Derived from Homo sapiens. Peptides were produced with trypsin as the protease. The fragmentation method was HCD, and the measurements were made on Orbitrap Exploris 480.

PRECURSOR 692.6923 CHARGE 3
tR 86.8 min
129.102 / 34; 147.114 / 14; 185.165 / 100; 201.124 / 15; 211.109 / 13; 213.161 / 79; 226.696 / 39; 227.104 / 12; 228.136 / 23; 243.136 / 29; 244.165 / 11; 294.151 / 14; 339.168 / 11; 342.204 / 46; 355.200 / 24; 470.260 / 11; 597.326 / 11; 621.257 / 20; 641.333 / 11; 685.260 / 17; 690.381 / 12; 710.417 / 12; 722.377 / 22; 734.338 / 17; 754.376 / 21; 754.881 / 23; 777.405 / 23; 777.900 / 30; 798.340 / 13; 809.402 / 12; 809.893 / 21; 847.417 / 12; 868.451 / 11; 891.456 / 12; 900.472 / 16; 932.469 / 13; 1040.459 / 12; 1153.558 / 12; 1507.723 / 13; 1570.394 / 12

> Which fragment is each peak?
147.114 = y1, 294.151 = y2, 685.260 = y5, 798.340 = y6, 1040.459 = y8, 1153.558 = y9, 641.333 = y10++, 1507.723 = y12, 754.376 = y12++, 932.469 = y15++, 213.161 = b2, 342.204 = b3, 129.102 = y1-H2O, 621.257 = y5-CH4SO, 722.377 = y12-CH4SO++, 809.402 = y13-H2O++, 809.893 = y13-NH3++, 185.165 = a2, 227.104 = PE internal, 228.136 = VQ internal, 243.136 = LE internal, 355.200 = PEK internal, 597.326 = PEKLE internal, 710.417 = PEKLEL internal, 754.881 = y12++ isotope

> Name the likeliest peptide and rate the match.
{"VLEVQPEKLELIM[Oxidation]DEM[Oxidation]K": "99%"}

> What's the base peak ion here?
Ion a2 is the peak at m/z 185.165: the first 2 residues (VL), charge 1+, minus CO.

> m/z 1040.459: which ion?
You are looking at y8 at m/z 1040.459, which corresponds to the last 8 residues (ELIMDEMK), charge 1+.

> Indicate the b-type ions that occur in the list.
b2 and b3.